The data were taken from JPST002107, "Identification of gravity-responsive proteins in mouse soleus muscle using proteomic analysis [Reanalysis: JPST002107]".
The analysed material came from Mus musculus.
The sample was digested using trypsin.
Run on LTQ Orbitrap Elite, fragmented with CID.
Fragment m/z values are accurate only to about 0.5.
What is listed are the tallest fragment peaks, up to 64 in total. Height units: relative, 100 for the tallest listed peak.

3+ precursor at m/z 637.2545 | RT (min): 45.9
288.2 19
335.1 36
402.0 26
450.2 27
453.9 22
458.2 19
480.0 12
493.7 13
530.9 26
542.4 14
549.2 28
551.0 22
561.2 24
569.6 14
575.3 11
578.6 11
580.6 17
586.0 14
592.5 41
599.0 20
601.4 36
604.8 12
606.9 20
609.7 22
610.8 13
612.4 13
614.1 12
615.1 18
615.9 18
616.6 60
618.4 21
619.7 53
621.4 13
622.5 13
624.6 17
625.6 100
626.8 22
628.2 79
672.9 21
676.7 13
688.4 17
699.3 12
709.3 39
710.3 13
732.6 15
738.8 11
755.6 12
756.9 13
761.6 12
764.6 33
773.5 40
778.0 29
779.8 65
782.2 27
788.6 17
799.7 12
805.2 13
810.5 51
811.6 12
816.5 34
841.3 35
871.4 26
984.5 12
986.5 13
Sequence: [Carbamidomethyl]-C[Carbamidomethyl]FDKFC[Carbamidomethyl]ANTC[Carbamidomethyl]VDC[Carbamidomethyl]R, favoured
Peak identities:
288.2 19 ?
335.1 36 y2
402.0 26 ?
450.2 27 y3
453.9 22 ?
458.2 19 b6++
480.0 12 ?
493.7 13 b7++
530.9 26 ?
542.4 14 ?
549.2 28 y4
551.0 22 b8++
561.2 24 ?
569.6 14 ?
575.3 11 ?
578.6 11 ?
580.6 17 ?
586.0 14 ?
592.5 41 ?
599.0 20 ?
601.4 36 b9++
604.8 12 ?
606.9 20 ?
609.7 22 ?
610.8 13 ?
612.4 13 ?
614.1 12 ?
615.1 18 ?
615.9 18 ?
616.6 60 ?
618.4 21 ?
619.7 53 ?
621.4 13 ?
622.5 13 ?
624.6 17 ?
625.6 100 ?
626.8 22 ?
628.2 79 ?
672.9 21 ?
676.7 13 ?
688.4 17 ?
699.3 12 ?
709.3 39 y5
710.3 13 y5 isotope
732.6 15 ?
738.8 11 ?
755.6 12 ?
756.9 13 ?
761.6 12 ?
764.6 33 ?
773.5 40 y12++
778.0 29 ?
779.8 65 ?
782.2 27 ?
788.6 17 ?
799.7 12 ?
805.2 13 ?
810.5 51 y6
811.6 12 y6 isotope
816.5 34 ?
841.3 35 ?
871.4 26 ?
984.5 12 ?
986.5 13 b7